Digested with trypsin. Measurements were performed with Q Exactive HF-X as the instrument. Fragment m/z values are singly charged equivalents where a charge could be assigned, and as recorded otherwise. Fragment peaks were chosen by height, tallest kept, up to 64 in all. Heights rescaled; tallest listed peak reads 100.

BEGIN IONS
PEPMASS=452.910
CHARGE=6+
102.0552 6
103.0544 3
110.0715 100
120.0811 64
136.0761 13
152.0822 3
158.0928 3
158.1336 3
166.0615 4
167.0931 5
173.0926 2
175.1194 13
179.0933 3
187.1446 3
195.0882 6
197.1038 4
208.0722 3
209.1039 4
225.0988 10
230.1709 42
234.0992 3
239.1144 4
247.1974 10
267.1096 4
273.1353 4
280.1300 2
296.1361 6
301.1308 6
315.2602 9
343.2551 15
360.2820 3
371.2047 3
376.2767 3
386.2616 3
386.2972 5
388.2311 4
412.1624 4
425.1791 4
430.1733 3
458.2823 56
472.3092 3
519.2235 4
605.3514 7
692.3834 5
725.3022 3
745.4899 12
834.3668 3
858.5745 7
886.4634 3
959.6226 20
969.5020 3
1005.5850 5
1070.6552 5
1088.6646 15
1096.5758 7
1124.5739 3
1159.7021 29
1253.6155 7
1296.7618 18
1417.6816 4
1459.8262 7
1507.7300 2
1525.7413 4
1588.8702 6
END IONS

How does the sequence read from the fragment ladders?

A precursor at m/z 452.910 with charge 6+ means a neutral mass of 2711.416 Da.

The y series goes from the C-terminus, and its starting value is water plus a proton (19.018):
y1 175.1194: +156.1016 = R
y3 388.2311: +213.1117 = a gap consistent with G + R, or N + V
y4 745.4899: +357.2588 = K(+229.16)
y5 858.5745: +113.0846 = L/I
y6 959.6226: +101.0481 = T
y7 1088.6646: +129.0420 = E
y8 1159.7021: +71.0375 = A
y9 1296.7618: +137.0597 = H
y10 1459.8262: +163.0644 = Y
y11 1588.8702: +129.0440 = E
Beyond the last y ion, up to the whole peptide (MH+): 1123.55 = unidentified residues

b ladder, read from the N-terminal end, beginning with a proton (1.007):
b1 343.2551: +342.2478 = L/I with the terminal +229.16
b2 458.2823: +115.0272 = maybe D
b3 605.3514: +147.0691 = F
b4 692.3834: +87.0320 = S
b6 886.4634: +194.0800 = a gap consistent with G + H
b8 1124.5739: +238.1105 = a gap consistent with H + T
b9 1253.6155: +129.0416 = E

So far the sequence reads [+229.1629]-L[gap 115.0272]FS[gap 194.0800][gap 238.1105]EYHAETLK[+229.1629][gap 213.1117]R, with masses in place of the unread parts. Each L may be isoleucine.

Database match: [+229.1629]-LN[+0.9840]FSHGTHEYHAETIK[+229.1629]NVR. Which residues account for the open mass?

The gap of 115.0272 is N[+0.9840], calculated 115.027.
The gap of 194.0800 is HG, calculated 194.080.
The gap of 238.1105 is TH, calculated 238.107.
The gap of 213.1117 is NV, calculated 213.111.
The peptide's calculated mass is 2711.419 Da.

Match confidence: very high, 99%
Ions assigned: imm E = 102.0552 | imm H = 110.0715 | imm F = 120.0811 | imm Y = 136.0761 | y1-NH3+ = 158.0928 | int(HG-CO) = 167.0931 | y1+ = 175.1194 | int(HG) = 195.0882 | int(SH-CO) = 197.1038 | int(HA) = 209.1039 | int(SH) = 225.0988 | intact tag = 230.1709 | int(TH) = 239.1144 | int(HE) = 267.1096 | int(YH-CO) = 273.1353 | int(HGT) = 296.1361 | int(YH) = 301.1308 | a1+ = 315.2602 | b1+ = 343.2551 | y3-NH3+ = 371.2047 | y3+ = 388.2311 | int(HEY-H2O) = 412.1624 | int(GTHE) = 425.1791 | int(HEY) = 430.1733 | b2+ = 458.2823 | int(K[+229.1629]N) = 472.3092 | b3+ = 605.3514 | b4+ = 692.3834 | y4+ = 745.4899 | y5+ = 858.5745 | b6+ = 886.4634 | y6+ = 959.6226 | b7-H2O+ = 969.5020 | y7-H2O+ = 1070.6552 | y7+ = 1088.6646 | a8+ = 1096.5758 | b8+ = 1124.5739 | y8+ = 1159.7021 | b9+ = 1253.6155 | y9+ = 1296.7618 | y10+ = 1459.8262 | y11+ = 1588.8702